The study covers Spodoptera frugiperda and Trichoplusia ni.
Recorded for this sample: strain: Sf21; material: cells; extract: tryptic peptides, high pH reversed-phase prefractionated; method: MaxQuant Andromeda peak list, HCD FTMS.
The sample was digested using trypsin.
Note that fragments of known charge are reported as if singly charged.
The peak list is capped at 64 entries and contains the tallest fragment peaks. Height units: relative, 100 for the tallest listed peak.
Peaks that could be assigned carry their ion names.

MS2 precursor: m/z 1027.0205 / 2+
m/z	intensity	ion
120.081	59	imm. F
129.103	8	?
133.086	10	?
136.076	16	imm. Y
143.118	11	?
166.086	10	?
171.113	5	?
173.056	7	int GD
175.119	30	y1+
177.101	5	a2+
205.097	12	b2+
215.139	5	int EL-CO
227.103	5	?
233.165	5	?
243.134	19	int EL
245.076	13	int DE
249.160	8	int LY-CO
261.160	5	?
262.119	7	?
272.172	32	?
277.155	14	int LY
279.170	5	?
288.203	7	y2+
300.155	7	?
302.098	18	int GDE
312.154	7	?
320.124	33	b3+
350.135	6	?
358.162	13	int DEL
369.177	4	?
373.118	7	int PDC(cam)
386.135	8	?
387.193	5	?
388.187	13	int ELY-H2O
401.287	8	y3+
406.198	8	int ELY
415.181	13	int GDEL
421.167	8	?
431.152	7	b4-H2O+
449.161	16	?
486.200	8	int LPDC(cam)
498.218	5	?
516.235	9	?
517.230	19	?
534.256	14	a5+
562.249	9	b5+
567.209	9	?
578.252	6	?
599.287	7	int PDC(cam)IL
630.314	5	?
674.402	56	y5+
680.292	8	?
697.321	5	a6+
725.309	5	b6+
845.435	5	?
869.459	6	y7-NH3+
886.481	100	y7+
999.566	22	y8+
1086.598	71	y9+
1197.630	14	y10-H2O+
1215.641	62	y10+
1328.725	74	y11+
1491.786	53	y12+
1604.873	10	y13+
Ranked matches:
- FGDELYLESLPDC(cam)ILLR [near certain]
Molecular formula: C93H145N21O29S
Calculated monoisotopic mass: 2052.0238 Da
Precursor error: +1.3 ppm
Cleavages seen: 13 of 16
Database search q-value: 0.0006
Precursor neutral mass: 2052.026 Da
Residues whose order the peaks leave open: F1-G2, P11-D12, C13-I14